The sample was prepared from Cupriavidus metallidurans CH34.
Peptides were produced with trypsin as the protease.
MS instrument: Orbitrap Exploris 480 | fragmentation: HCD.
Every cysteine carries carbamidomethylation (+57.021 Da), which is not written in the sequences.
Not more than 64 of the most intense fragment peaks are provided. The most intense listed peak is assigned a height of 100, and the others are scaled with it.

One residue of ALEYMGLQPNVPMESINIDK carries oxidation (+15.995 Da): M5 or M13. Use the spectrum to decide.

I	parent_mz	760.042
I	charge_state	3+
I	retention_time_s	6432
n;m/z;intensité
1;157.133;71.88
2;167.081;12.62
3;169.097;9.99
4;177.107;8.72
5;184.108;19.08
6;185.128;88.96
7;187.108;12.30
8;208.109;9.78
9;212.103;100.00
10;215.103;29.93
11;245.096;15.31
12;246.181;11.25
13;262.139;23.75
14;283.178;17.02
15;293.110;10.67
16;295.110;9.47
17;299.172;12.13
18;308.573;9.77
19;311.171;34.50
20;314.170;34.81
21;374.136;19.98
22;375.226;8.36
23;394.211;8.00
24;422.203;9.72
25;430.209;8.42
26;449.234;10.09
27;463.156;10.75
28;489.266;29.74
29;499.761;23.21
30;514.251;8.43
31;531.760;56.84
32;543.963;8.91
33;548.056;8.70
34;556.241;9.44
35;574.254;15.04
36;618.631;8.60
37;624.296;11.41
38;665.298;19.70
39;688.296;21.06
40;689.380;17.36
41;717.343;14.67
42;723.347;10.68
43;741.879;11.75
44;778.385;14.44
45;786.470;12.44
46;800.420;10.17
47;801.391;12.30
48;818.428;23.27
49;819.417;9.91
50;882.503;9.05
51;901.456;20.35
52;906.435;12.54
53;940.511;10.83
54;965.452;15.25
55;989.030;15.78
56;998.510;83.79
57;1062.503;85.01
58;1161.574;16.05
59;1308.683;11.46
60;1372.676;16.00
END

Modification at M13 explains y9++ at 531.760, b6 at 665.298 and y9 at 1062.503; modification at M5 does not. Site = M13; peptide = ALEYMGLQPNVPM(+15.99)ESINIDK.

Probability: 0.99
Peak annotations:
a2	157.13
int. PN-CO	184.11
b2	185.13
int. PN	212.10
int. PM(+15.99)	245.10
y2	262.14
int. EY	293.11
int. YM	295.11
int. GLQ	299.17
int. PNV	311.17
b3	314.17
int. PM(+15.99)E	374.14
y3	375.23
int. MGLQ	430.21
y4	489.27
y9-CH4SO++	499.76
y9++	531.76
int. PM(+15.99)ESI	574.25
b6	665.30
int. PM(+15.99)ESIN	688.30
y6	689.38
y13-H2O++	741.88
b7	778.39
y7-H2O	800.42
y7-NH3	801.39
y7	818.43
y16++	901.46
b8	906.44
y8	965.45
y9-CH4SO	998.51
y9	1062.50
y10	1161.57
y12-CH4SO	1308.68
y12	1372.68